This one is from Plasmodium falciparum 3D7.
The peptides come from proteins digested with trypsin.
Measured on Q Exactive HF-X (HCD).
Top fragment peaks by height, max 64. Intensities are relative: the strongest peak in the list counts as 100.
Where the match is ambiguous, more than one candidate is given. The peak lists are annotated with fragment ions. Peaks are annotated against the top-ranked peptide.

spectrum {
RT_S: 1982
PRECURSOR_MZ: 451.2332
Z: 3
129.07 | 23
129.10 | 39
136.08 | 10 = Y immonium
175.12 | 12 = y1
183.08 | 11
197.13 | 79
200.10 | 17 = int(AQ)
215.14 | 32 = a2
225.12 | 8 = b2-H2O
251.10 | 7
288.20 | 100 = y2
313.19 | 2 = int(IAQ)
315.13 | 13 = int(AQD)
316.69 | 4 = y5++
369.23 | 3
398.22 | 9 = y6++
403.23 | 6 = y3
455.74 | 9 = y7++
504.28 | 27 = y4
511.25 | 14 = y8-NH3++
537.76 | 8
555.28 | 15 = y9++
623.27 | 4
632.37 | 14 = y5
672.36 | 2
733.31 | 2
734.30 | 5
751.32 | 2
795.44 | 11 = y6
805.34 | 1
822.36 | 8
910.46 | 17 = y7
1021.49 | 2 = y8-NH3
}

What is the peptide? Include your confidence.
1. EIAQDYKTDLR (high)

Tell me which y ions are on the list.
y1, y2, y3, y4, y5, y6, y7 and y9.

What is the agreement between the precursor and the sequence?
The expected m/z is 451.2333, making the error -0.1 ppm.

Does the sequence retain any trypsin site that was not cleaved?
1 left uncut: after K7.

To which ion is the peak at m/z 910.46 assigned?
The signal at m/z 910.46 is annotated y7: the last 7 residues (DYKTDLR), charge 1+.